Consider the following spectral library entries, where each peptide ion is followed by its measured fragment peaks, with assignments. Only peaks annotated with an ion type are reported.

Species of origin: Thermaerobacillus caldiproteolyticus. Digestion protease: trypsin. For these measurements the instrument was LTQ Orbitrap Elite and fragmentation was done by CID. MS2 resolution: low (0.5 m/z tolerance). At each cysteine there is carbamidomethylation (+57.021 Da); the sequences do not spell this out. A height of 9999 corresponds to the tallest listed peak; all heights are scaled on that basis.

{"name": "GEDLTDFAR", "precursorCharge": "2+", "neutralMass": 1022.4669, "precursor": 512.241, "masses": [175.2,187.0,302.0,393.2,394.1,397.1,415.2,488.2,498.2,503.3,609.3,610.3,631.1,722.4,837.4,838.4,849.4], "heights": [1086,1061,1517,2632,508,674,2206,459,806,9999,6845,1573,542,1716,4338,1515,661], "assignment": ["y(1)","b(2)","b(3)","y(3)","y(3) isotope","b(4)-H2O","b(4)","a(5)","b(5)-H2O","p-H2O++","y(5)","y(5) isotope","b(6)","y(6)","y(7)","y(7) isotope","b(8)"]}
P(correct): 0.99

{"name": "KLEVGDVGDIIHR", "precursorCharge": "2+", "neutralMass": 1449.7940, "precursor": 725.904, "masses": [425.4,470.5,538.4,539.4,596.4,642.4,643.4,661.9,710.4,711.4,741.6,809.5,810.5,913.7,914.7,924.8,981.6,982.6,1080.7,1081.6,1209.7,1210.7,1276.8,1322.9], "heights": [1412,1794,7319,1936,1794,5175,1880,3359,7026,2356,1339,9999,3557,3091,1821,2187,9770,5043,5947,2737,3269,1835,1877,1957], "assignment": ["y(3)","b(4)","y(4)","y(4) isotope","y(11)-H2O++","b(6)","b(6) isotope","y(12)++","y(6)","y(6) isotope","b(7)","y(7)","y(7) isotope","b(9)","b(9) isotope","y(8)","y(9)","y(9) isotope","y(10)","y(10) isotope","y(11)","y(11) isotope","b(12)","y(12)"]}
P(correct): 0.99

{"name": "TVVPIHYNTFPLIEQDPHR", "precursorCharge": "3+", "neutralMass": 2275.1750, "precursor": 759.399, "masses": [300.1,409.2,524.4,552.9,626.6,652.3,660.0,693.0,781.4,815.7,884.3,894.6,895.7,989.3,1007.6,1025.8,1038.6,1104.7,1105.6,1154.6,1172.7,1173.7], "heights": [916,2793,685,3840,1544,2202,6479,4992,3300,721,1146,2541,1535,9999,1054,767,2744,4170,2068,875,4336,2641], "assignment": ["b(3)","y(3)","y(4)","y(9)++","y(10)++ or b(11)-H2O++","y(5)","y(16)+++","y(17)+++","y(6)","y(13)++","y(14)++","y(7)","y(7) isotope","y(16)++","y(8)","b(9)","y(17)++","y(9)","y(9) isotope","b(10)-H2O","b(10)","b(10) isotope"]}
P(correct): 0.99

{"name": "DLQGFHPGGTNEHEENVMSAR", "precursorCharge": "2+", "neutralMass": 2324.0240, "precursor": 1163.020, "masses": [464.4,670.5,677.4,680.3,698.3,699.5,806.5,814.6,882.8,909.5,935.4,984.9,1072.7,1073.6,1096.7,1105.8,1253.7,1390.8,1473.7,1474.6,1519.8,1530.8,1609.8,1610.8,1611.7,1627.6,1628.6,1764.9,1861.8], "heights": [455,843,646,568,2871,914,1106,1394,1493,424,537,1223,1875,505,1510,4604,657,486,1232,585,449,1197,960,1291,635,9999,6469,705,470], "assignment": ["y(4)","a(6)","y(6)","b(6)-H2O","b(6)","b(6) isotope","y(7)","y(15)++","y(16)++","b(9)","y(8)","y(18)++","y(9)","y(9) isotope","y(20)-H2O++ or a(11)","y(20)++","b(12)","b(13)","y(13)","y(13) isotope","b(14)","y(14)","y(15)-H2O","y(15)-NH3","y(15)-NH3 isotope","y(15)","y(15) isotope","y(16)","b(17)"]}
P(correct): 0.99

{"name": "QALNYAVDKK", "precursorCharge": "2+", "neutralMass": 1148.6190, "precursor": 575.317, "masses": [275.2,410.2,543.5,560.4,566.7,644.3,645.3,723.6,743.5,857.5,875.4,876.4], "heights": [788,228,201,221,9999,224,122,244,215,337,522,112], "assignment": ["y(2)","b(4)-NH3","y(5)-NH3","y(5)","p-H2O++","b(6)-NH3","b(6)-NH3 isotope","y(6)","b(7)-NH3","b(8)-H2O","b(8)","b(8) isotope"]}
P(correct): 0.99